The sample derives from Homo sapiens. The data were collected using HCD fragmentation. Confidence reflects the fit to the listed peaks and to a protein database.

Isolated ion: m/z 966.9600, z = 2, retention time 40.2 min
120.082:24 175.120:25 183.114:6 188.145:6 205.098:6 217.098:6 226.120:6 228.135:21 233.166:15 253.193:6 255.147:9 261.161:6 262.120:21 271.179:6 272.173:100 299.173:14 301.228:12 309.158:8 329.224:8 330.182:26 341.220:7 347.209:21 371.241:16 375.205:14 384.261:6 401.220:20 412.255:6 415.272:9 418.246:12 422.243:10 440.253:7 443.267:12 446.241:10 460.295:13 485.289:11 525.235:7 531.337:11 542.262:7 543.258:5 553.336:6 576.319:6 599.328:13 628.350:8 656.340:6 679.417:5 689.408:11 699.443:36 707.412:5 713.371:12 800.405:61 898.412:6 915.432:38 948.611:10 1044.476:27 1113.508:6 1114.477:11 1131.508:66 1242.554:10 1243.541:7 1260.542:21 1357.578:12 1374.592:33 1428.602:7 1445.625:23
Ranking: {"LFGGLANESEDSNNNVPR": "secure"}
Modifications: none
Calculated mass: 1931.8973 Da
Matched intensity: 65%
Protein: Host cell factor 2 (HCFC2, Q9Y5Z7)
Taxon: Homo sapiens
Observed mass: 1931.905 Da
Annotation: 120.082 imm. F, 175.120 y1+, 205.098 int(FG), 228.135 int(GGL), 233.166 a2+, 255.147 y2-NH3+, 261.161 b2+, 262.120 int(FGG), 272.173 y2+, 299.173 int(LAN), 347.209 a4+, 371.241 y3+, 375.205 b4+, 485.289 y4+, 599.328 y5+, 656.340 b7-NH3+, 713.371 y6+, 800.405 y7+, 898.412 y8-NH3+, 915.432 y8+, 1044.476 y9+, 1114.477 y10-NH3+, 1131.508 y10+, 1260.542 y11+, 1357.578 y12-NH3+, 1374.592 y12+, 1428.602 y13-NH3+, 1445.625 y13+